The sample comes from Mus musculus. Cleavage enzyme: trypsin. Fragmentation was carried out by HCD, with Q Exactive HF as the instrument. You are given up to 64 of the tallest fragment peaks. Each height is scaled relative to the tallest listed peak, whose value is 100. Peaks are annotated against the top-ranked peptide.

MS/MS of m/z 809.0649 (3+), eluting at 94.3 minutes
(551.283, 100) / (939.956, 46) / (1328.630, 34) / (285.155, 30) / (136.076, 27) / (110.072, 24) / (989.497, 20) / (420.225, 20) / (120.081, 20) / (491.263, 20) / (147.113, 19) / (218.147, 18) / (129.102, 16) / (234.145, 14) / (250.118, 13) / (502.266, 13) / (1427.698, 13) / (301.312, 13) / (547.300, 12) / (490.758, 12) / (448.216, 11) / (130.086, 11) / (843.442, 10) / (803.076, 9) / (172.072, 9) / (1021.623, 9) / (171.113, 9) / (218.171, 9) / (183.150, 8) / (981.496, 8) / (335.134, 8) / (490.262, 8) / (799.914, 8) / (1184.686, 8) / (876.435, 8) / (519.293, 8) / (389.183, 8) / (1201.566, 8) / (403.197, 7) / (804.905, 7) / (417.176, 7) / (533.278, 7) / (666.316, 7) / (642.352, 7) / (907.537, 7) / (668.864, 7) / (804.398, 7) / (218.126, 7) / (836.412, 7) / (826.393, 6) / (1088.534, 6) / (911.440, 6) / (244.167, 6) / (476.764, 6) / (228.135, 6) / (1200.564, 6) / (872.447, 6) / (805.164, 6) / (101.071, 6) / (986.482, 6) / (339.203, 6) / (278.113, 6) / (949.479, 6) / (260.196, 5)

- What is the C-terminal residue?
  It is lysine (K).

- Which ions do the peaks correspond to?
  147.113 is y1; 234.145 is y2; 551.283 is y5; 666.316 is y6; 836.412 is y8; 826.393 is y15^2; 911.440 is y17^2; 939.956 is y18^2; 989.497 is y19^2; 171.113 is b2; 285.155 is b3; 448.216 is b4; 986.482 is b19^2; 129.102 is y1-H2O; 130.086 is y1-NH3; 533.278 is y5-H2O; 502.266 is y10-NH3^2; 420.225 is a4; 172.072 is int. GN; 228.135 is int. VQ; 250.118 is int. NY-CO; 278.113 is int. NY; 335.134 is int. GNY; 101.071 is imm(Q); 136.076 is imm(Y)

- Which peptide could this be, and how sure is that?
  LGNYVGAVQDCERAIGIDPGYSK, probability 0.99

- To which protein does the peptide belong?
  Small glutamine-rich tetratricopeptide repeat-containing protein alpha (Sgta, Q8BJU0), residues 139 to 161.

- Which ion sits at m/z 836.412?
  The identity of the m/z 836.412 peak is y8: the last 8 residues (GIDPGYSK), charge 1+.